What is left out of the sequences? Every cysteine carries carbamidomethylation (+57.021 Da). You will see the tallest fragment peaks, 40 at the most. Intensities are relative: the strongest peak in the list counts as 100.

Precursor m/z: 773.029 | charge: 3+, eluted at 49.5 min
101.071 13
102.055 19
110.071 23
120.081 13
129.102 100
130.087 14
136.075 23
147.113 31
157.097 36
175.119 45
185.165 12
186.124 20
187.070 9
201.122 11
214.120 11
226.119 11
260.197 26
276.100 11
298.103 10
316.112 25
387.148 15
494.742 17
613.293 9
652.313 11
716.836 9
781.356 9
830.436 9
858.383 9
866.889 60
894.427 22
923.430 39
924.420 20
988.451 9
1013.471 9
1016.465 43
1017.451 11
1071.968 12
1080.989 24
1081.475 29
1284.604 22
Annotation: [(175.119, "y1 +R"), (494.742, "y8²⁺"), (652.313, "y11²⁺ +SLD"), (716.836, "y12²⁺ +E"), (781.356, "y13²⁺ +E"), (866.889, "y15²⁺ +GN"), (923.430, "y16²⁺ +L"), (1016.465, "y18²⁺ +GE"), (1080.989, "y19²⁺ +E"), (157.097, "b2 +GV"), (1071.968, "b20²⁺"), (858.383, "y15-NH3²⁺"), (129.102, "a2"), (187.070, "int. EG"), (201.122, "int. SL"), (298.103, "int. EGE-H2O"), (316.112, "int. EGE"), (102.055, "immonium E")]
Best candidate: GVEGELGNEESLDRNEEGLDR
Match confidence: 90%
Monoisotopic mass: 2316.0466 Da; Protein: A-kinase anchor protein 1, mitochondrial (AKAP1, Q92667); Position in protein: 299-319; Organism: Homo sapiens; Observed mass: 2316.065 Da; Order not shown by the fragments: G1-V2, G4-E5, G7-N8, S11-D13, R14-D20

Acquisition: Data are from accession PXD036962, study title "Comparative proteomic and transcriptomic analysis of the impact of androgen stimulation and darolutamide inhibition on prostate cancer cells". The sample derives from Homo sapiens. Sample conditions: strain: VCaP; material: prostate cancer cell line. Peptides were generated by digestion with trypsin. Fragmentation was carried out by HCD, with Q Exactive Plus as the instrument.